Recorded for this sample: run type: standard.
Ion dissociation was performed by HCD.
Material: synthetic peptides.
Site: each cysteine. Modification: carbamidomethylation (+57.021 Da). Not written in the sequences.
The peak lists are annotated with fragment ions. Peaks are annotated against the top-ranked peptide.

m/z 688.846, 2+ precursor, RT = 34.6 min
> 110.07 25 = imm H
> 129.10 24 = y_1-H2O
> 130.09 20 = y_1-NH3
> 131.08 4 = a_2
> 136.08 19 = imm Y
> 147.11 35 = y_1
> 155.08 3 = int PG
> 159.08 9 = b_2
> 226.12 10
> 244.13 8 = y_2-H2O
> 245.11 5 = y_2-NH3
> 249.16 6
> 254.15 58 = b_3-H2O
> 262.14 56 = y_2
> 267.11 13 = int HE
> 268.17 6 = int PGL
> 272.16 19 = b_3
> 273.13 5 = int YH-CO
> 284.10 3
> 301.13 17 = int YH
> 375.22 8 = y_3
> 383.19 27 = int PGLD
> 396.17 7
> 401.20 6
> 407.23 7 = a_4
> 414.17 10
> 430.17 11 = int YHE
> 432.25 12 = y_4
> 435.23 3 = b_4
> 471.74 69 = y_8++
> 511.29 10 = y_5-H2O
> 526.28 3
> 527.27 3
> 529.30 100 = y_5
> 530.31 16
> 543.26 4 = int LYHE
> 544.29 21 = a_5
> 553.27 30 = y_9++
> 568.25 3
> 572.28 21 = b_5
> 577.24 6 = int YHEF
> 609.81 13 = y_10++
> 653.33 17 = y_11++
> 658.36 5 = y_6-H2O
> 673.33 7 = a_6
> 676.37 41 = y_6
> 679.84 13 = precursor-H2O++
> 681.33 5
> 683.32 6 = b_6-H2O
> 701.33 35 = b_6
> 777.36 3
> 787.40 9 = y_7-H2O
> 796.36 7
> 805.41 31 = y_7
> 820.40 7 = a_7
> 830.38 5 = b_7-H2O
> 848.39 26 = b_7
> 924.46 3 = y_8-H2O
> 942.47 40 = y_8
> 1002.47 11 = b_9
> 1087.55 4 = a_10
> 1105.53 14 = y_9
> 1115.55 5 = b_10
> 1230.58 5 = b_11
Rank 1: ASLYHEFPGLDK (confidence 0.99)
Modified residues: none
Molecular formula: C64H93N15O19
Matched intensity: 92%
Bond coverage: 11 of 11
Order not fixed by the main ion series: none